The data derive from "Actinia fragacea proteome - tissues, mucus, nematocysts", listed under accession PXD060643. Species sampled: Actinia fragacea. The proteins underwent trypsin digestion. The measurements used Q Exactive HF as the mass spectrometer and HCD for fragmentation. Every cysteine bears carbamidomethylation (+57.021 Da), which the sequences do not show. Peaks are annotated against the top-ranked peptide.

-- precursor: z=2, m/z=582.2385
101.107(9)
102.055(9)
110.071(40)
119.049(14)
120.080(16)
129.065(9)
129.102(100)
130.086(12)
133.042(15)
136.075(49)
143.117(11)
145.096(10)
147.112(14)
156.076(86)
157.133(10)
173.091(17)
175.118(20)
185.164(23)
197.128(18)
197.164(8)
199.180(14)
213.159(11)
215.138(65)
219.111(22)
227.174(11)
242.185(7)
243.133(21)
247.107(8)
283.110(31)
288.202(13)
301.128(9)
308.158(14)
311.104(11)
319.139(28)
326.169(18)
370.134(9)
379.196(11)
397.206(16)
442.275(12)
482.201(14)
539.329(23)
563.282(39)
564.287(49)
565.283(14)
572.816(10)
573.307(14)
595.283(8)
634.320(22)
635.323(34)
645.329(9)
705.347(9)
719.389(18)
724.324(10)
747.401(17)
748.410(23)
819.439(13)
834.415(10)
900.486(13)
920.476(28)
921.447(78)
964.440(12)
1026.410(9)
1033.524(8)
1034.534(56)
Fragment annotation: 156.076 (y1 +H), 319.139 (y2 +Y), 482.201 (y3 +Y), 595.283 (y4 +L), 724.324 (y5 +E), 311.104 (b2 +M[+15.9949]Y), 301.128 (y2-H2O), 247.107 (b2-CH4SO), 283.110 (a2), 102.055 (imm. E), 110.071 (imm. H), 136.075 (imm. Y)
Top hit: M[+15.9949]YEELYYH
Conf.: good
Precursor error: -1.4 ppm; Share of listed intensity explained: 22%; Bond coverage: 6 of 7; Precursor neutral mass: 1162.462 Da; Termini: one end was not made by the enzyme